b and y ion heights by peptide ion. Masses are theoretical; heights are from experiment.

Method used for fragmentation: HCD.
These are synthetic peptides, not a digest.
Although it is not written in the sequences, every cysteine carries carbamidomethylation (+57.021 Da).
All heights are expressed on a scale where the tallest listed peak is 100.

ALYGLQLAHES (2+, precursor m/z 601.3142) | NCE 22
<peaks>
* 106.05 -> 1 (y1)
* 185.13 -> 30 (b2)
* 235.09 -> 2 (y2)
* 348.19 -> 12 (b3)
* 372.15 -> 16 (y3)
* 399.21 -> 2 (y7²⁺)
* 405.21 -> 11 (b4)
* 427.72 -> 1 (y8²⁺)
* 443.19 -> 14 (y4)
* 484.27 -> 1 (b9²⁺)
* 509.25 -> 100 (y9²⁺)
* 518.30 -> 10 (b5)
* 548.79 -> 4 (b10²⁺)
* 556.27 -> 16 (y5)
* 565.80 -> 6 (y10²⁺)
* 646.36 -> 7 (b6)
* 684.33 -> 20 (y6)
* 759.44 -> 4 (b7)
* 797.42 -> 9 (y7)
* 830.48 -> 4 (b8)
* 854.44 -> 35 (y8)
* 967.54 -> 2 (b9)
* 1017.50 -> 34 (y9)
* 1096.58 -> 1 (b10)
* 1130.58 -> 1 (y10)
</peaks>

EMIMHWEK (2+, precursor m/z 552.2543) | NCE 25
<peaks>
* 147.11 -> 26 (y1)
* 261.09 -> 57 (b2)
* 276.16 -> 12 (y2)
* 365.67 -> 13 (y5²⁺)
* 374.17 -> 21 (b3)
* 422.21 -> 36 (y6²⁺)
* 462.23 -> 40 (y3)
* 487.73 -> 27 (y7²⁺)
* 599.29 -> 65 (y4)
* 642.27 -> 9 (b5)
* 730.33 -> 91 (y5)
* 828.35 -> 9 (b6)
* 843.42 -> 100 (y6)
* 957.40 -> 22 (b7)
* 974.46 -> 5 (y7)
</peaks>

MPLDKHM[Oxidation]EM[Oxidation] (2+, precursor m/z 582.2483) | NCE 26
<peaks>
* 166.05 -> 25 (y1)
* 229.10 -> 7 (b2)
* 295.10 -> 5 (y2)
* 342.18 -> 11 (b3)
* 442.13 -> 6 (y3)
* 457.21 -> 7 (b4)
* 468.20 -> 15 (y7²⁺)
* 499.73 -> 23 (b8²⁺)
* 516.73 -> 100 (y8²⁺)
* 579.19 -> 6 (y4)
* 585.31 -> 5 (b5)
* 707.29 -> 9 (y5)
* 722.37 -> 21 (b6)
* 822.31 -> 19 (y6)
* 869.40 -> 5 (b7)
* 935.40 -> 24 (y7)
* 998.44 -> 9 (b8)
* 1032.45 -> 24 (y8)
</peaks>

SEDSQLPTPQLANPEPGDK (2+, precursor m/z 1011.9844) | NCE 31
<peaks>
* 147.11 -> 2 (y1)
* 217.08 -> 16 (b2)
* 319.16 -> 3 (y3)
* 332.11 -> 23 (b3)
* 416.21 -> 81 (y4)
* 419.14 -> 12 (b4)
* 545.26 -> 3 (y5)
* 547.20 -> 32 (b5)
* 583.30 -> 13 (y11²⁺)
* 642.31 -> 55 (y6)
* 660.28 -> 41 (b6)
* 682.35 -> 3 (y13²⁺)
* 738.89 -> 11 (y14²⁺)
* 756.35 -> 28 (y7)
* 827.39 -> 16 (y8)
* 858.38 -> 4 (b8)
* 940.47 -> 10 (y9)
* 1165.58 -> 41 (y11)
* 1266.63 -> 3 (y12)
* 1267.62 -> 3 (b12)
* 1363.69 -> 100 (y13)
* 1476.77 -> 9 (y14)
</peaks>

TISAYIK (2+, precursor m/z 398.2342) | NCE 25
<peaks>
* 147.11 -> 4 (y1)
* 215.14 -> 15 (b2)
* 260.20 -> 7 (y2)
* 302.17 -> 1 (b3)
* 347.71 -> 1 (y6²⁺)
* 423.26 -> 4 (y3)
* 494.30 -> 4 (y4)
* 581.33 -> 100 (y5)
* 694.41 -> 5 (y6)
</peaks>

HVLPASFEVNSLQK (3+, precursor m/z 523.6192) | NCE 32
<peaks>
* 147.11 -> 15 (y1)
* 224.14 -> 11 (b4²⁺)
* 237.13 -> 39 (b2)
* 259.66 -> 1 (b5²⁺)
* 275.17 -> 22 (y2)
* 295.17 -> 2 (y5²⁺)
* 303.17 -> 5 (b6²⁺)
* 344.70 -> 4 (y6²⁺)
* 350.22 -> 88 (b3)
* 376.71 -> 2 (b7²⁺)
* 388.26 -> 13 (y3)
* 441.23 -> 5 (b8²⁺)
* 447.27 -> 2 (b4)
* 475.29 -> 29 (y4)
* 482.76 -> 3 (y8²⁺)
* 490.76 -> 1 (b9²⁺)
* 518.31 -> 43 (b5)
* 526.27 -> 2 (y9²⁺)
* 589.33 -> 86 (y5)
* 591.30 -> 3 (b11²⁺)
* 605.34 -> 64 (b6)
* 610.32 -> 1 (y11²⁺)
* 688.40 -> 100 (y6)
* 752.41 -> 30 (b7)
* 817.44 -> 67 (y7)
* 881.45 -> 32 (b8)
* 964.51 -> 12 (y8)
* 980.52 -> 3 (b9)
* 1051.54 -> 4 (y9)
* 1094.56 -> 1 (b10)
* 1181.59 -> 1 (b11)
</peaks>

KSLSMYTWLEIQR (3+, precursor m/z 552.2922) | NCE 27
<peaks>
* 175.12 -> 10 (y1)
* 208.63 -> 1 (y3²⁺)
* 273.16 -> 1 (y4²⁺)
* 303.18 -> 9 (y2)
* 329.22 -> 1 (b3)
* 329.70 -> 8 (y5²⁺)
* 355.68 -> 1 (b6²⁺)
* 406.20 -> 4 (b7²⁺)
* 416.26 -> 34 (y3)
* 422.74 -> 4 (y6²⁺)
* 473.26 -> 1 (y7²⁺)
* 499.24 -> 4 (b8²⁺)
* 545.30 -> 100 (y4)
* 547.29 -> 14 (b5)
* 658.39 -> 69 (y5)
* 710.35 -> 18 (b6)
* 811.40 -> 34 (b7)
* 844.47 -> 21 (y6)
* 945.52 -> 6 (y7)
* 997.48 -> 26 (b8)
* 1110.57 -> 4 (b9)
* 1239.61 -> 2 (b10)
* 1239.62 -> 2 (y9)
</peaks>

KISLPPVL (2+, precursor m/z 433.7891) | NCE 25
<peaks>
* 132.10 -> 71 (y1)
* 231.17 -> 6 (y2)
* 242.19 -> 1 (b2)
* 270.18 -> 51 (b5²⁺)
* 318.71 -> 82 (b6²⁺)
* 328.22 -> 9 (y3)
* 329.22 -> 2 (b3)
* 368.24 -> 9 (b7²⁺)
* 425.28 -> 48 (y4)
* 442.30 -> 55 (b4)
* 538.36 -> 1 (y5)
* 539.36 -> 90 (b5)
* 636.41 -> 6 (b6)
* 735.48 -> 100 (b7)
</peaks>

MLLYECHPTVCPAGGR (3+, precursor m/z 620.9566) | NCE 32
<peaks>
* 175.12 -> 1 (y1)
* 229.13 -> 1 (y5²⁺)
* 245.13 -> 39 (b2)
* 289.16 -> 2 (y3)
* 358.22 -> 6 (b3)
* 360.20 -> 2 (y4)
* 457.25 -> 18 (y5)
* 457.73 -> 5 (y9²⁺)
* 526.26 -> 10 (y10²⁺)
* 606.27 -> 16 (y11²⁺)
* 617.28 -> 15 (y6)
* 670.80 -> 14 (y12²⁺)
* 716.35 -> 5 (y7)
* 752.33 -> 52 (y13²⁺)
* 808.87 -> 76 (y14²⁺)
* 817.40 -> 8 (y8)
* 865.41 -> 19 (y15²⁺)
* 914.45 -> 100 (y9)
* 1051.51 -> 9 (y10)
* 1211.54 -> 3 (y11)
* 1340.58 -> 2 (y12)
</peaks>

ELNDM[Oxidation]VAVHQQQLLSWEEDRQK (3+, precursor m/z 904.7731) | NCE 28
<peaks>
* 243.13 -> 32 (b2)
* 431.27 -> 32 (y3)
* 539.25 -> 21 (y8²⁺)
* 595.79 -> 21 (y9²⁺)
* 675.34 -> 25 (y5)
* 804.38 -> 34 (y6)
* 912.95 -> 90 (y14²⁺)
* 990.46 -> 34 (y7)
* 998.01 -> 100 (y16²⁺)
* 1047.54 -> 34 (y17²⁺)
* 1077.50 -> 88 (y8)
* 1121.06 -> 27 (y18²⁺)
* 1178.57 -> 29 (y19²⁺)
* 1190.58 -> 51 (y9)
* 1235.59 -> 60 (y20²⁺)
</peaks>

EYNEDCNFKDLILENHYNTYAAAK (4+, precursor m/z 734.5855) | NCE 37
<peaks>
* 147.11 -> 100 (y1)
* 218.15 -> 95 (y2)
* 289.19 -> 58 (y3)
* 293.11 -> 16 (b2)
* 360.22 -> 48 (y4)
* 407.16 -> 3 (b3)
* 519.75 -> 35 (y9²⁺)
* 523.29 -> 17 (y5)
* 576.78 -> 17 (y10²⁺)
* 624.34 -> 16 (y6)
* 641.30 -> 10 (y11²⁺)
* 697.84 -> 33 (y12²⁺)
* 738.38 -> 42 (y7)
* 754.38 -> 13 (y13²⁺)
* 762.37 -> 7 (y19³⁺)
* 800.71 -> 5 (y20³⁺)
* 810.92 -> 8 (y14²⁺)
* 868.44 -> 16 (y15²⁺)
* 901.44 -> 54 (y8)
* 932.48 -> 11 (y16²⁺)
* 1038.50 -> 18 (y9)
* 1152.54 -> 15 (y10)
* 1281.59 -> 11 (y11)
* 1394.67 -> 13 (y12)
* 1507.75 -> 4 (y13)
</peaks>